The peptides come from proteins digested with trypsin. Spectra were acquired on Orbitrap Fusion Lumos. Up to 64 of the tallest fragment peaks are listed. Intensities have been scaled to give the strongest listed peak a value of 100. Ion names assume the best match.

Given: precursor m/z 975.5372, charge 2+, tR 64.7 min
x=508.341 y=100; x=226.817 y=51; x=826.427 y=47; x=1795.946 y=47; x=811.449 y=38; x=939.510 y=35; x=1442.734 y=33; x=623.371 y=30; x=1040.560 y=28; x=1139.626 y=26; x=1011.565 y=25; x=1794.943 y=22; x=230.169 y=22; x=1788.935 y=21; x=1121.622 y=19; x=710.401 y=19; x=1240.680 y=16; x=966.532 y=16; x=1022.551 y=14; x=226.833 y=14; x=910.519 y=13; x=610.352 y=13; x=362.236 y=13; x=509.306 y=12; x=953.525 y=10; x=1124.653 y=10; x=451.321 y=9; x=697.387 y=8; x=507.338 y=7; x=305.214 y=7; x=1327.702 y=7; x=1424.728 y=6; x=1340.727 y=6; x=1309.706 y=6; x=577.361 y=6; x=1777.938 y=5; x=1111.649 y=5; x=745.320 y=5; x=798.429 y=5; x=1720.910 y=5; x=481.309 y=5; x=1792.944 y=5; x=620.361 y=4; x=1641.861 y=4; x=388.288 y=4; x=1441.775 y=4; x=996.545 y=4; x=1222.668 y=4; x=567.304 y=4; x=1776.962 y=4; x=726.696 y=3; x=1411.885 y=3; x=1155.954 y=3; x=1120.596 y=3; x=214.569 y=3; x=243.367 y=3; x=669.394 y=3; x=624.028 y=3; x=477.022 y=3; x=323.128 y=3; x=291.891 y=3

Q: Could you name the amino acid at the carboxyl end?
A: K (lysine).

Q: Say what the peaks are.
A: {"y(2)": 508.341, "b(5)": 826.427, "y(5)": 811.449, "b(6)": 939.510, "b(11)": 1442.734, "y(3)": 623.371, "b(7)": 1040.560, "b(8)": 1139.626, "y(7)": 1011.565, "b(8)-H2O": 1121.622, "y(4)": 710.401, "b(9)": 1240.680, "precursor-H2O++": 966.532, "b(7)-H2O": 1022.551, "y(6)": 910.519, "b(3)": 610.352, "b(1)": 362.236, "b(2)": 509.306, "y(8)": 1124.653, "y(1)": 451.321, "b(4)": 697.387, "whole tag": 305.214, "b(10)": 1327.702, "b(11)-H2O": 1424.728, "y(10)": 1340.727, "b(10)-H2O": 1309.706, "a(5)": 798.429, "a(2)": 481.309, "y(11)": 1441.775, "b(9)-H2O": 1222.668, "a(4)": 669.394}

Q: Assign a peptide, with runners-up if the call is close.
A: [TMTpro]-GFTSEITVTSN[Deamidated]GK[TMTpro]
Confidence: secure